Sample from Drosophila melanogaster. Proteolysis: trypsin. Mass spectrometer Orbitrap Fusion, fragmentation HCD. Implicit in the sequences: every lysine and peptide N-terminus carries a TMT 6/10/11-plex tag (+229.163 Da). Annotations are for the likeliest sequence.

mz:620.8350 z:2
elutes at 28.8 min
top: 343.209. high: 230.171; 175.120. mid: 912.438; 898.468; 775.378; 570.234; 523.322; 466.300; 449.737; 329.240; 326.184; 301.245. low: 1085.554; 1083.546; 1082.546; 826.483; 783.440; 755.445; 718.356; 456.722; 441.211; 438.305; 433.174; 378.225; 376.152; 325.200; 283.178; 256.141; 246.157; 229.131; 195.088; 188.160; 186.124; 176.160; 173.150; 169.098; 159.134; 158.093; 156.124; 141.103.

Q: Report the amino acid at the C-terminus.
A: Arginine (R).

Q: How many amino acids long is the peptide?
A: The peptide has 9 residues.

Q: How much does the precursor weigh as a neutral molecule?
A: With 1.00728 as the proton mass, (m/z − 1.00728) × 2 = 1239.655 Da.

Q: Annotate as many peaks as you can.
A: {"141.103": "internal-PA-CO", "158.093": "y1-NH3", "169.098": "internal-PA", "175.120": "y1", "195.088": "internal-HG", "229.131": "y2-NH3", "230.171": "intact tag", "246.157": "y2", "301.245": "a1", "325.200": "y3-H2O", "326.184": "y3-NH3", "329.240": "b1", "343.209": "y3", "376.152": "internal-PYD", "433.174": "internal-GPYD", "438.305": "a2", "441.211": "y4-NH3", "449.737": "b6^2", "456.722": "y8^2", "466.300": "b2", "523.322": "b3", "718.356": "y6", "755.445": "a5", "775.378": "y7", "783.440": "b5", "898.468": "b6", "912.438": "y8"}

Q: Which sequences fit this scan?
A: VHGPYDPAR (prob. 99%)

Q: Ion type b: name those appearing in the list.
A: b1, b2, b3, b5 and b6.

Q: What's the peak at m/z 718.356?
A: m/z 718.356: y6, the last 6 residues (PYDPAR), charge 1+.

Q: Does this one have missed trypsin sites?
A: The peptide contains none.

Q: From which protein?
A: Putative ATP synthase subunit f, mitochondrial (ATPsynF, Q9W141), residues 14 to 22 (not unique: other genes encoding it, 1).